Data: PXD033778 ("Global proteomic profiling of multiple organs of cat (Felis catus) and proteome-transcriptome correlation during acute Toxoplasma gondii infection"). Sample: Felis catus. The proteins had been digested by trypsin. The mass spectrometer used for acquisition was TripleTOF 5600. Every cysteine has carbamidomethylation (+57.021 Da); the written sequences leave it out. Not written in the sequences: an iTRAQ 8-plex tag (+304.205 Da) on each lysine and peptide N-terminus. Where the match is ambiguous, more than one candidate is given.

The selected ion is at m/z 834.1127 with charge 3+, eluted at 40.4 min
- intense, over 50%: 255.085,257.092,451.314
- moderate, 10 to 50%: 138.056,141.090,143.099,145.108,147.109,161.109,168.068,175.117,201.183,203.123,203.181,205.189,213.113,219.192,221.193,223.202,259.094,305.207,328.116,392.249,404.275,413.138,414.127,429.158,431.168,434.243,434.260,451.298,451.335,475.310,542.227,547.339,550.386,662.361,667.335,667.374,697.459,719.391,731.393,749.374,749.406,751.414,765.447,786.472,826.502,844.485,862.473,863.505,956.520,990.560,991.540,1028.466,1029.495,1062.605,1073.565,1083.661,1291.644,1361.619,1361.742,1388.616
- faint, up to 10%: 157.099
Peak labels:
- 451.314: y(1) +K
- 550.386: y(2) +V
- 434.260: b(1) +E
- 547.339: b(2) +L
- 662.361: b(3) +D
- 749.406: b(4) +S
- 862.473: b(5) +L
- 990.560: b(6) +Q
- 1291.644: b(9) +TEA
- 1062.605: y(7)-H2O
- 731.393: b(4)-H2O
- 844.485: b(5)-H2O
- 1073.565: b(7)-H2O
Shortlist:
- ELDSLQTEAESLDNTVK (confidence 99%)
Modified residues: only the fixed ones
Calculated mass: 2499.3166 Da
Precursor error: -0.1 ppm
Backbone bonds with an ion: 9 of 16
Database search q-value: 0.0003
Species: Felis catus
Stretches of unproven order: T7-A9, E10-T15